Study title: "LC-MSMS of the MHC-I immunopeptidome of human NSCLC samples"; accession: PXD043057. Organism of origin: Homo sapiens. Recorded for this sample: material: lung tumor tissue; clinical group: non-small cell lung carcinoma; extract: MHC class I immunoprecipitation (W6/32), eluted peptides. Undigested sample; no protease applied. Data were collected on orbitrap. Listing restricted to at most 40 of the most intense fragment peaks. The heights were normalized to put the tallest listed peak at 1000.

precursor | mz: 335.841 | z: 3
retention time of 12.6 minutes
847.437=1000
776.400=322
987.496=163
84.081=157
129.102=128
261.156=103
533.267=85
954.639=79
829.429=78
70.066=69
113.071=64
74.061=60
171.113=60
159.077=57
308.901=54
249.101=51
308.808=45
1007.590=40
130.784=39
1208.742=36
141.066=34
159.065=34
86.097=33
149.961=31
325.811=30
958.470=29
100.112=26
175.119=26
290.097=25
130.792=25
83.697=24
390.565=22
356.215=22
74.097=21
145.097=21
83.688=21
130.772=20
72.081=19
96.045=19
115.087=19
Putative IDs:
- GTASRPSSSR [90%]
Modifications: none
Molecular formula: C38H68N16O16
Source protein: Vimentin (VIM, P08670)
Location: 19-28
Precursor neutral mass: 1004.501 Da
Order taken from the database: G1-T2, S4-R5, P6-S9
Assigned peaks: 70.066 immonium P, 74.061 immonium T, 141.066 b2-H2O, 159.077 b2, 175.119 y1, 533.267 y5, 776.400 y7, 829.429 y8-H2O, 847.437 y8